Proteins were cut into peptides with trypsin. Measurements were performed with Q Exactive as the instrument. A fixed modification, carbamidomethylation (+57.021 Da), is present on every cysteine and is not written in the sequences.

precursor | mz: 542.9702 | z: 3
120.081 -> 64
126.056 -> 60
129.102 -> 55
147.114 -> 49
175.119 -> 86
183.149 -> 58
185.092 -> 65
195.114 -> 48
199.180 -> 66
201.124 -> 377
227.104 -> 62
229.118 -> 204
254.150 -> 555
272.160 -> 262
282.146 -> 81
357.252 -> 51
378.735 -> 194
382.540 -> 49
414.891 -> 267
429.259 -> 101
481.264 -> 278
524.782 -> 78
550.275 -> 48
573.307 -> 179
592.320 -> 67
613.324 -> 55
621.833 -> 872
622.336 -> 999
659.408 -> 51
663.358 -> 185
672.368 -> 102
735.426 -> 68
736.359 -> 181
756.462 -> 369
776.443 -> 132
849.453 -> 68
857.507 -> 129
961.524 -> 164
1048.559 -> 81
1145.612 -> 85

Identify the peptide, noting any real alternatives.
ASLLPPSPELPHVNR
Probability correct: 0.99
Not ruled out: none close

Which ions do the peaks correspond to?
175.119 [y1], 185.092 [internal PS], 195.114 [internal PP], 201.124 [internal SL], 227.104 [internal PE], 254.150 [b3-H2O], 272.160 [b3], 282.146 [internal PPS], 481.264 [y8^2+], 524.782 [y9^2+], 573.307 [y10^2+], 613.324 [y11-NH3^2+], 621.833 [y11^2+], 622.336 [y5], 735.426 [y6], 961.524 [y8], 1048.559 [y9], 1145.612 [y10]